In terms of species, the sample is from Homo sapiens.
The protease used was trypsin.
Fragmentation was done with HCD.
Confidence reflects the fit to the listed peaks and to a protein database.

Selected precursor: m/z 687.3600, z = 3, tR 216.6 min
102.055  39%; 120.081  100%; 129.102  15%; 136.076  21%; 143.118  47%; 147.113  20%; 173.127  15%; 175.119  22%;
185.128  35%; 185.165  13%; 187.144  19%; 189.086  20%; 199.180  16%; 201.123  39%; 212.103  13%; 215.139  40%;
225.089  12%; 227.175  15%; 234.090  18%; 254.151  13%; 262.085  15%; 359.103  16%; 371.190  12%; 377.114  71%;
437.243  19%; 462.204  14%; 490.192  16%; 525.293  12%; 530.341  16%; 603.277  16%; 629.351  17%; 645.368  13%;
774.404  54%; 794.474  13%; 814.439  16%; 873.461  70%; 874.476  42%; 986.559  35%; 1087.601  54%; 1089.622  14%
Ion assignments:
- immonium E, 102.055
- y(1), 175.119
- a(2), 234.090
- b(2), 262.085
- b(3)-H2O, 359.103
- internal LAEG, 371.190
- b(3), 377.114
- y(7)(2+), 437.243
- a(4), 462.204
- b(4), 490.192
- y(4), 530.341
- b(5), 603.277
- y(11)(2+), 629.351
- y(5), 645.368
- y(6), 774.404
- y(8), 986.559
- y(9), 1087.601
Suggested sequence: [Carbamyl]-MSDILAEGITIVEDINKR - 99%
Formula: C87H150N24O31S
Calculated mass: 2059.0620 Da
Explained intensity: 42%
Protein match: Syntaxin-binding protein 2 (STXBP2, Q15833)
Protein positions: 47-64
Neutral mass: 2059.058 Da